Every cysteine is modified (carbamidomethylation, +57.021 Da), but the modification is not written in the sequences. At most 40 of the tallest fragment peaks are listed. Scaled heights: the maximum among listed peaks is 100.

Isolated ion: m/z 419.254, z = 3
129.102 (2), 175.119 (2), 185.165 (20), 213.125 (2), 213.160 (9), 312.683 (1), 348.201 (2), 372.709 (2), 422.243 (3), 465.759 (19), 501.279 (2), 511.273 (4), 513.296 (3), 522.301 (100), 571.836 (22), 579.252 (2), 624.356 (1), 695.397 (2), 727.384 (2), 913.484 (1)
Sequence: IVLSVSRPQTR
Posterior probability: 99%
Modifications: none; Theoretical neutral mass: 1254.7408 Da; Explained intensity: 92%; Residues the ladder does not order: S6-R7, P8-T10
Assignments:
129.102 2 ?
175.119 2 y1
185.165 20 a2
213.125 2 ?
213.160 9 b2
312.683 1 ?
348.201 2 ?
372.709 2 y6 2+
422.243 3 y7 2+
465.759 19 y8 2+
501.279 2 y4
511.273 4 ?
513.296 3 y9-H2O 2+
522.301 100 y9 2+
571.836 22 y10 2+
579.252 2 ?
624.356 1 ?
695.397 2 ?
727.384 2 y6-NH3
913.484 1 y8-NH3

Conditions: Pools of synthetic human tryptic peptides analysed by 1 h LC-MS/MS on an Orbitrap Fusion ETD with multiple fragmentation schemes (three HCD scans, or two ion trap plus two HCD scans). Conditions of this sample: run type: standard. Which fragmentation method? HCD. Source: synthetic peptides.